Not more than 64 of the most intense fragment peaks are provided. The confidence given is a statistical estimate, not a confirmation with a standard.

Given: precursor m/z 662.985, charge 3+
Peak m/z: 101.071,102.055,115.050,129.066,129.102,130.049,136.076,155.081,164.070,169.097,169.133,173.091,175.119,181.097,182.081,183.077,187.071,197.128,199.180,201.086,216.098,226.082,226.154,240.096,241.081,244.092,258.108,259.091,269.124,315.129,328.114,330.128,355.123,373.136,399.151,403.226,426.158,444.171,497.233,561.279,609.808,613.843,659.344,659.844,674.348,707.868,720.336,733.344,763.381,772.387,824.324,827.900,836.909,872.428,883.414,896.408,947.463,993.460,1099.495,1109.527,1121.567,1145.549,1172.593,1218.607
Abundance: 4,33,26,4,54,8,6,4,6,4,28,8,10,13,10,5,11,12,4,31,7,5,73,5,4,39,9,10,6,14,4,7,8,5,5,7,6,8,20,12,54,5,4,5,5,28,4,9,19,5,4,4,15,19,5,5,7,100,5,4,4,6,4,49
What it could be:
#1 GGEAEEPVPKPYSQDLS(+27.99)R - more likely than not
#2 GGEAEEPVPKPYS(+27.99)QDLSR - less likely
Protein match: Protein bassoon (Bsn, O88737)
Species: Mus musculus
Precursor neutral mass: 1985.933 Da
Fragment ions (top candidate):
m/z 175.119: y1
m/z 403.226: y3
m/z 733.344: y6
m/z 896.408: y7
m/z 993.460: y8
m/z 497.233: y8^2+
m/z 561.279: y9^2+
m/z 1218.607: y10
m/z 609.808: y10^2+
m/z 659.344: y11^2+
m/z 707.868: y12^2+
m/z 772.387: y13^2+
m/z 836.909: y14^2+
m/z 872.428: y15^2+
m/z 115.050: b2
m/z 244.092: b3
m/z 315.129: b4
m/z 444.171: b5
m/z 763.381: y13-H2O^2+
m/z 827.900: y14-H2O^2+
m/z 226.082: b3-H2O
m/z 426.158: b5-H2O
m/z 216.098: a3
m/z 169.133: PV-CO internal
m/z 173.091: EA-CO internal
m/z 183.077: EA-H2O internal
m/z 187.071: GE internal
m/z 197.128: PV internal
m/z 201.086: EA internal
m/z 226.154: PK internal
m/z 240.096: GEA-H2O internal
m/z 241.081: EE-H2O internal
m/z 258.108: GEA internal
m/z 259.091: EE internal
m/z 330.128: EAE internal
m/z 101.071: immonium Q
m/z 102.055: immonium E
m/z 136.076: immonium Y
m/z 659.844: y11^2+ iso1

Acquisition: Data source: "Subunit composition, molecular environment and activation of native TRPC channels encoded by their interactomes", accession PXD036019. Organisms in this study: Mus musculus and Rattus norvegicus. The study characterises the subunit composition and interactomes of native TRPC channel complexes in rodent brain by affinity purification of solubilised plasma membrane fractions with TRPC isoform-specific antibodies, followed by LC-MS/MS. Purifications from rat and mouse brain use different detergents, and purifications from TRPC knockout mouse brains serve as specificity controls. Recorded for this sample: material: brain plasma membrane-enriched fraction; genotype: TRPC1 knockout; treatment: affinity purification with anti-TRPC1 antibodies (1A+1B); extract: solubilised in ComplexioLyte CL-91. Proteolytic enzyme: trypsin.